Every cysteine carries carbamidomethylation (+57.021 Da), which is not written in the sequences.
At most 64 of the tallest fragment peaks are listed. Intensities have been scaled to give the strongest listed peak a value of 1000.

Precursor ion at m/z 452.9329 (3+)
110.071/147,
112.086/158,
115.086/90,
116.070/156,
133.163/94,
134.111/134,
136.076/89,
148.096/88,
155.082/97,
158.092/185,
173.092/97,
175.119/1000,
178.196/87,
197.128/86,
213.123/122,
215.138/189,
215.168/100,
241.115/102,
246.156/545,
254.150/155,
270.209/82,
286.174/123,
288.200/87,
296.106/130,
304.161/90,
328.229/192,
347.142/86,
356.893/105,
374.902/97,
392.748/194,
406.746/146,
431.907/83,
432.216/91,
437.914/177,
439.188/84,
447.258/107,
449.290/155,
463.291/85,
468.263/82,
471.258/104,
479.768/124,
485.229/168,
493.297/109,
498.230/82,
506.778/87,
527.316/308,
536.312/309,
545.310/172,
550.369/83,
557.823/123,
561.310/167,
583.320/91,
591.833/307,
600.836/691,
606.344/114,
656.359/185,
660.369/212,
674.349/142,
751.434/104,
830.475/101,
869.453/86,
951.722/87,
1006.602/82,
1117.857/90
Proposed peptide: K[+28.0313]ELQK[+28.0313]ELQER
Assignment confidence: 80%
Close rivals: [+28.0313]-KELQK[+28.0313]ELQER (prob. 10%)
The fragments leave the site open.
Source protein: eIF5-mimic protein 1 (Bzw2, Q91VK1) | Residues: 256-265 | Neutral mass: 1355.777 Da
Labelled peaks (best match): 175.119 is y1, 304.161 is y2, 432.216 is y3, 545.310 is y4, 674.349 is y5, 830.475 is y6, 479.768 is y7++, 536.312 is y8++, 600.836 is y9++, 286.174 is b2, 527.316 is b4, 406.746 is b6++, 463.291 is b7++, 591.833 is b9++, 158.092 is y1-NH3, 471.258 is y7-NH3++, 583.320 is b9-NH3++, 447.258 is precursor-NH3+++, 112.086 is R-NH3 immonium

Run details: Biological source: Mus musculus. Conditions of this sample: strain: C57BL/6; material: primary cortical neurons (embryonic, 7 days in vitro); medium: neurobasal medium with B27; extract: N-terminal peptide enrichment (TAILS); fraction: fraction 2. Peptides were generated by digestion with trypsin. Instrument: LTQ Orbitrap, HCD.